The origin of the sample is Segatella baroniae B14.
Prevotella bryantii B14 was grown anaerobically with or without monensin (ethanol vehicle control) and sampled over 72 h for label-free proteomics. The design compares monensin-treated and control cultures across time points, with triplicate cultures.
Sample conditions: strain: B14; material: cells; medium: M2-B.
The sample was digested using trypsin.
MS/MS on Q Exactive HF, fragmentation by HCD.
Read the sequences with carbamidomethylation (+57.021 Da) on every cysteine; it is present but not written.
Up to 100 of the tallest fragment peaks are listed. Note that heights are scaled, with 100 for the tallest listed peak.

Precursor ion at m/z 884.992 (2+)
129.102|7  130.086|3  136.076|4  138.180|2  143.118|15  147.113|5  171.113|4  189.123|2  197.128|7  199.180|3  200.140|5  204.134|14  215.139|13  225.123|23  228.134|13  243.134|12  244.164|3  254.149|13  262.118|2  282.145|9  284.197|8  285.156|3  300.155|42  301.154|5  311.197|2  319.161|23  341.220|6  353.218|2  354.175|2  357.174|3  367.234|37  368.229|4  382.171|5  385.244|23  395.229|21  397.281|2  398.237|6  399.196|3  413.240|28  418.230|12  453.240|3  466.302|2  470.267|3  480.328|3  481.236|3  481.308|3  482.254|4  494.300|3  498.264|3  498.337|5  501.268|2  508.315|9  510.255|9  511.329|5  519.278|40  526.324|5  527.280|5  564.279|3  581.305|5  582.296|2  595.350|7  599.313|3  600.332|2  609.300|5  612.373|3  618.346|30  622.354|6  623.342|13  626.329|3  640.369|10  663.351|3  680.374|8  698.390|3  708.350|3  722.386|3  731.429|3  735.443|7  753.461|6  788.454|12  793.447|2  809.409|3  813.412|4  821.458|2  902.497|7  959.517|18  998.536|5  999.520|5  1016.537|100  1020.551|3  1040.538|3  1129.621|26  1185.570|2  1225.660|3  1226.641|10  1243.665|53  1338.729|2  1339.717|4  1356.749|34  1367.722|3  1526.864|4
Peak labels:
- y1-H2O, 129.102
- y1-NH3, 130.086
- int. LG-CO, 143.118
- y1, 147.113
- int. LG, 171.113
- int. IN-CO, 200.140
- y2, 204.134
- a2, 215.139
- b2-H2O, 225.123
- int. IN, 228.134
- b2, 243.134
- b3-H2O, 282.145
- int. LGI, 284.197
- int. NIG, 285.156
- b3, 300.155
- y3-H2O, 301.154
- y3, 319.161
- int. IIN, 341.220
- a4, 385.244
- b4-H2O, 395.229
- int. LGII, 397.281
- int. GIIN, 398.237
- b4, 413.240
- y4, 418.230
- y5-H2O, 501.268
- b5-H2O, 508.315
- y5, 519.278
- b5, 526.324
- y6-H2O, 600.332
- a6, 612.373
- y6, 618.346
- b6-H2O, 622.354
- b6-NH3, 623.342
- b6, 640.369
- y7, 731.429
- b7-H2O, 735.443
- y8, 788.454
- b8-NH3, 793.447
- y9, 902.497
- y10, 959.517
- y11-H2O, 998.536
- y11-NH3, 999.520
- y11, 1016.537
- b11-H2O, 1020.551
- y12, 1129.621
- y13-H2O, 1225.660
- y13-NH3, 1226.641
- y13, 1243.665
- y14-H2O, 1338.729
- y14-NH3, 1339.717
- y14, 1356.749
- y16, 1526.864
Best hit: ELGIINIGGNGIVTVDGK
Match probability: 0.99
PTMs: none | Chemical formula: C77H133N21O26 | Calculated mass: 1767.9731 Da | Explained intensity: 77% | Bonds covered: 16 of 17 | Source protein: 4-deoxy-L-threo-5-hexosulose-uronate ketol-isomerase (kduI, D8DVQ3) | Residues: 118-135 | Protein's organism: Segatella baroniae | Precursor neutral mass: 1767.969 Da | Order not fixed by the main ion series: E1-L2